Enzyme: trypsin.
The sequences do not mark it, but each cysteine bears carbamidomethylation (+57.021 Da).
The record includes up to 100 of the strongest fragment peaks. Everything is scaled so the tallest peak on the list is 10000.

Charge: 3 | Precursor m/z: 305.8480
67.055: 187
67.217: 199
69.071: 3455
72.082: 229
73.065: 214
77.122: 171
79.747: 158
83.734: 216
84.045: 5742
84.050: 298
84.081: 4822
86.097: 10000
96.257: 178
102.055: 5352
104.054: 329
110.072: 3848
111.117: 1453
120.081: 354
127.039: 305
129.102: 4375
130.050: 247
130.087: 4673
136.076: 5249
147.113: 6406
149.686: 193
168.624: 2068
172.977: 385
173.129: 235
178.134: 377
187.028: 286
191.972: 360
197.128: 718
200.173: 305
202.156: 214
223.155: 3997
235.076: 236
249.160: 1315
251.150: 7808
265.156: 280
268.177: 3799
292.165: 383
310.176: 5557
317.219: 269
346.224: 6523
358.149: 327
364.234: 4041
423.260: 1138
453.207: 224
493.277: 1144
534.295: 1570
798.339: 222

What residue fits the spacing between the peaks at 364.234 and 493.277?
The gap equals 129.043 and corresponds to glutamate (E), which has a residue mass of 129.043.

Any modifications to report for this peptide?
No, there is none to report.

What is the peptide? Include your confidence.
* HLIELYK [0.99]

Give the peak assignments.
84.045 Imm-E-H2O, 84.081 Imm-K-NH3, 86.097 Imm-L/I, 102.055 Imm-E, 110.072 Imm-H, 129.102 y1-H2O, 130.087 y1-NH3, 136.076 Imm-Y, 147.113 y1, 223.155 a2, 251.150 b2, 292.165 y2-H2O, 310.176 y2, 346.224 b3-H2O, 364.234 b3, 423.260 y3, 493.277 b4, 534.295 y4-H2O

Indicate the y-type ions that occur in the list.
y1, y2 and y3.

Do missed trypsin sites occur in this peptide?
Zero missed sites.